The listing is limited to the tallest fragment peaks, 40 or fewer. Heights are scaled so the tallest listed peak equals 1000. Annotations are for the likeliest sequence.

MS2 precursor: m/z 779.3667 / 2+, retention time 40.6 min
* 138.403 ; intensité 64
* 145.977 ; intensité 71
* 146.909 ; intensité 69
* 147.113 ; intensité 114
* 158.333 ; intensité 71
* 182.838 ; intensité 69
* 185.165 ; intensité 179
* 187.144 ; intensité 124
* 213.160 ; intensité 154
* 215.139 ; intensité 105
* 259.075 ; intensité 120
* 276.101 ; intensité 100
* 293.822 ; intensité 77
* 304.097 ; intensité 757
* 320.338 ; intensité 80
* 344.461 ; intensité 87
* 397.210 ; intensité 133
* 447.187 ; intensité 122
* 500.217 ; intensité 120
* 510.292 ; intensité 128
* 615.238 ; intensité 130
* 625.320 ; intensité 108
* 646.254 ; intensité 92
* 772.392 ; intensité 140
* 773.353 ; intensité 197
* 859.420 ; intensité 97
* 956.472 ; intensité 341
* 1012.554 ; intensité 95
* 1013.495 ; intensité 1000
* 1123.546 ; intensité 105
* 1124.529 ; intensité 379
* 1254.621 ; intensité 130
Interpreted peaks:
  147.113 y1 +K
  397.210 y3 +YS
  510.292 y4 +L
  625.320 y5 +D
  772.392 y6 +F
  859.420 y7 +S
  956.472 y8 +P
  1013.495 y9 +G
  304.097 b3 +DGM
  1123.546 y10-H2O
  1124.529 y10-NH3
  276.101 a3
  447.187 internal PSFD
Putative peptide: DGMLQGPSFDLYSK - 0.99
Mods: none
Elemental formula: C69H104N16O23S
Calculated mass: 1556.7181 Da
Error: +0.5 ppm
Share of listed intensity explained: 63%
Source protein: 1-(5-phosphoribosyl)-5-[(5-phosphoribosylamino)methylideneamino] imidazole-4-carboxamide isomerase (hisA, A5FFX7)
Taxon: Flavobacterium johnsoniae
Precursor neutral mass: 1556.719 Da

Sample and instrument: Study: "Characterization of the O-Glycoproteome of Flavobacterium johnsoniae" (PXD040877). Organism of origin: Flavobacterium johnsoniae UW101. Proteins were cut into peptides with trypsin. Spectra were acquired on Orbitrap Fusion Lumos.